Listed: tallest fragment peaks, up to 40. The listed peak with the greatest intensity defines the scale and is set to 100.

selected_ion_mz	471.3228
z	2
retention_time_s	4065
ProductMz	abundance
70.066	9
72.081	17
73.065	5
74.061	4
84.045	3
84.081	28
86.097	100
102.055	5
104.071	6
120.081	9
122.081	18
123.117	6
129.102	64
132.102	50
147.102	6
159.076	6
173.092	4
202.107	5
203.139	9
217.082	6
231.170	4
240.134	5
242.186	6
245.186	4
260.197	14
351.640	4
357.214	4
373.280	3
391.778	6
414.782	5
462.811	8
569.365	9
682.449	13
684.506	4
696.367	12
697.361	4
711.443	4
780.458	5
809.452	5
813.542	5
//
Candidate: KEVLVIKL
P(correct): 0.99
PTMs: none
Backbone bonds with an ion: 6 of 7
Taxon: Homo sapiens
Neutral mass: 940.631 Da
Order not shown by the fragments: L4-V5
Peaks accounted for:
- V immonium, 72.081
- E-H2O immonium, 84.045
- K-NH3 immonium, 84.081
- L/I immonium, 86.097
- E immonium, 102.055
- y1, 132.102
- b2-H2O, 240.134
- y2-H2O, 242.186
- y2, 260.197
- b3, 357.214
- y3, 373.280
- prec-NH3(2+), 462.811
- b5, 569.365
- b6, 682.449
- y6, 684.506
- y7, 813.542

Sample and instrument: The biological material was derived from Homo sapiens. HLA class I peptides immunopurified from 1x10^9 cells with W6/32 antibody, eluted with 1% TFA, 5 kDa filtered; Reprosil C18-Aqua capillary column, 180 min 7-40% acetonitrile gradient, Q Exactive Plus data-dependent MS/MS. The spectra come from peptides that were not subjected to protease digestion. MS2 fragmentation method: HCD.